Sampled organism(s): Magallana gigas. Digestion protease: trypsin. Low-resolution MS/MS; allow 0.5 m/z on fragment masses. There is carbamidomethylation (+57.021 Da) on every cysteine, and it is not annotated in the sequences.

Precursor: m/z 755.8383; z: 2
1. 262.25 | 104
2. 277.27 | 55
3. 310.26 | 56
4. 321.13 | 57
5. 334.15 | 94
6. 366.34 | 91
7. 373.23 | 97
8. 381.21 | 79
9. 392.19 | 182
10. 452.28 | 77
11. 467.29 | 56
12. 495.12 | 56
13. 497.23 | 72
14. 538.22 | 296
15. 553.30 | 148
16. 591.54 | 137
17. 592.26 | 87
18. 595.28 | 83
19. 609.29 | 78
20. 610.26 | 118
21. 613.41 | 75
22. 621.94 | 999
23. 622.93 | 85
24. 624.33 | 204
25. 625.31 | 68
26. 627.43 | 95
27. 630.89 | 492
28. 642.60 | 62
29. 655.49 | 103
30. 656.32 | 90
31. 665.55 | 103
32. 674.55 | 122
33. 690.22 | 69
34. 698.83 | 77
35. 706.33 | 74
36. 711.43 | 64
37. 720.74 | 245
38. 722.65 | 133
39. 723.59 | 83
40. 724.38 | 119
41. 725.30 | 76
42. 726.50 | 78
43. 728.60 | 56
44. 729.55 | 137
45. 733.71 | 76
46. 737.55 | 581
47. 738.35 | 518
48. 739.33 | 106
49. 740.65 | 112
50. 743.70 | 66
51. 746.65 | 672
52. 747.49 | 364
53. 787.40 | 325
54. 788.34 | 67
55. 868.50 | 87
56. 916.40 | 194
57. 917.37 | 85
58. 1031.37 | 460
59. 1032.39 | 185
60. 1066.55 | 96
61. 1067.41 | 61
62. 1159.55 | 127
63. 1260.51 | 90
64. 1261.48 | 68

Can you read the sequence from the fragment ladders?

A precursor at m/z 755.8383 with charge 2+ means a neutral mass of 1509.662 Da.

y series, reading in from the C-terminus, initial value water plus a proton (19.018):
y2 310.26: +291.24 = possibly C(+57.02) + M, or K/Q + Y
y3 381.21: +70.95 = A
y4 452.28: +71.07 = A
y5 553.30: +101.02 = T
y6 624.33: +71.03 = A
y7 787.40: +163.07 = Y
y8 916.40: +129.00 = E
y9 1031.37: +114.97 = D
y10 1159.55: +128.18 = K/Q
y11 1260.51: +100.96 = T
Last y ion to MH+: 250.16 = possibly H + L/I, or S + Y

b ions in order from the N-terminus, measured from a proton (1.007):
b 595.28: +594.27 = a gap, left open
b 724.38: +129.10 = E

Sequence with mass gaps: {250.16}T(K/Q)DEYATAA{291.24}.

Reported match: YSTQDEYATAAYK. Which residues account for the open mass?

- YS: calculated 250.095, observed 250.16
- YK: calculated 291.158, observed 291.24
Total: 1509.662 Da calculated, 1509.662 Da from the precursor.

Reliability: 0.99
Peak assignments: 310.26 = y2, 334.15 = b3-H2O, 381.21 = y3, 452.28 = y4, 553.30 = y5, 595.28 = b5, 621.94 = y11-H2O++, 624.33 = y6, 625.31 = y6 M+1, 630.89 = y11++, 674.55 = y12++, 706.33 = b6-H2O, 724.38 = b6, 746.65 = precursor-H2O++, 787.40 = y7, 788.34 = y7 M+1, 916.40 = y8, 917.37 = y8 M+1, 1031.37 = y9, 1032.39 = y9 M+1, 1159.55 = y10, 1260.51 = y11, 1261.48 = y11 M+1